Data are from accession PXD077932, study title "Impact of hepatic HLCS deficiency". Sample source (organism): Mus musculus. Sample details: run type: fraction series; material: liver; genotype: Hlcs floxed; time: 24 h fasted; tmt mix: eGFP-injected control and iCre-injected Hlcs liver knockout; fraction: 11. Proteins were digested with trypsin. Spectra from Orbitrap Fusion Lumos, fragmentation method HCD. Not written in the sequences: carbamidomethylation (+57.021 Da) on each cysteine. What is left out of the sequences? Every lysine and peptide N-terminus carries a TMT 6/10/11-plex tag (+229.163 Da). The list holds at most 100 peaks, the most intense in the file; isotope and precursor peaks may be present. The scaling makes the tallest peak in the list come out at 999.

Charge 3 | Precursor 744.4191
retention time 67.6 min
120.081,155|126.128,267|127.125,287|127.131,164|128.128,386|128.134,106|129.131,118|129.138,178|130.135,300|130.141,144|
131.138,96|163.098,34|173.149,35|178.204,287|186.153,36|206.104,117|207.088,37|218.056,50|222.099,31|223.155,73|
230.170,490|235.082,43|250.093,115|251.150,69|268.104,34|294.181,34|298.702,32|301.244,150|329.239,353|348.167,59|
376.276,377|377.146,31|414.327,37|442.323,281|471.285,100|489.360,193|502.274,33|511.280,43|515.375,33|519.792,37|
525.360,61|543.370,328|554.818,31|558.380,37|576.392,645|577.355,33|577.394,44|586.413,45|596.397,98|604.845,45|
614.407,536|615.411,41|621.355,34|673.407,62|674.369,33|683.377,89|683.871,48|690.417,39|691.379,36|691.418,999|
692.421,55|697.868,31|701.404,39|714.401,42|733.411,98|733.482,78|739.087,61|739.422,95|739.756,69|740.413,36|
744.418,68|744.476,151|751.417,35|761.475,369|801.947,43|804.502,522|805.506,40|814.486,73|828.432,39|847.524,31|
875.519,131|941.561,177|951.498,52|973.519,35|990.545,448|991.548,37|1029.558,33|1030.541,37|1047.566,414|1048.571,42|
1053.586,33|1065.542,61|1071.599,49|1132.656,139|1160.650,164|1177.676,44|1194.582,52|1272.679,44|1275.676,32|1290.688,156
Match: no confident match